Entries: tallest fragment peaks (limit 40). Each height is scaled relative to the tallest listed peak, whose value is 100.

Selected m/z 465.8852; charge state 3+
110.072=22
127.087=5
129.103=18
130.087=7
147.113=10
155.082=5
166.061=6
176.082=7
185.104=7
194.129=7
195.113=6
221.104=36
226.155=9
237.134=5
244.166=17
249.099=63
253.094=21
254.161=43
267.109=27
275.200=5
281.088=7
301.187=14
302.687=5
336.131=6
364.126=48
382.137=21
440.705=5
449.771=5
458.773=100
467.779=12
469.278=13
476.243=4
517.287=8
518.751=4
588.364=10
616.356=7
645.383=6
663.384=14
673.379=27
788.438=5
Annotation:
m/z 110.072: immonium H
m/z 127.087: internal GP-28
m/z 129.103: y1-18
m/z 130.087: y1-17
m/z 147.113: y1
m/z 155.082: internal GP
m/z 195.113: internal PP
m/z 226.155: y2-18
m/z 244.166: y2
m/z 249.099: b2-18
m/z 253.094: internal HD
m/z 254.161: internal PR
m/z 267.109: b2
m/z 301.187: y3
m/z 364.126: b3-18
m/z 382.137: b3
m/z 458.773: y9-98(2+)
m/z 469.278: y5-98
m/z 663.384: y7-98
Top candidate: EHDPRPPS[+79.9663]VGPK (very strong)
PTMs: phosphorylation on S8 | Calculated mass: 1394.6344 Da | Explained intensity: 72% | Backbone bonds with an ion: 5 of 11

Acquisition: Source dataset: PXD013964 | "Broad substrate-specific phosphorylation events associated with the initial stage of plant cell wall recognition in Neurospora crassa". The sample material stems from Neurospora crassa. Sample conditions: strain: FGSC 2489; genotype: wild type; medium: Vogel's salts, pre-grown on 2% sucrose; treatment: cellobiose; dose: 0.5%; time: 2 minute; extract: IMAC phosphopeptide enrichment. The protein sample was treated with trypsin for digestion. The experiment used Q Exactive as its mass spectrometer.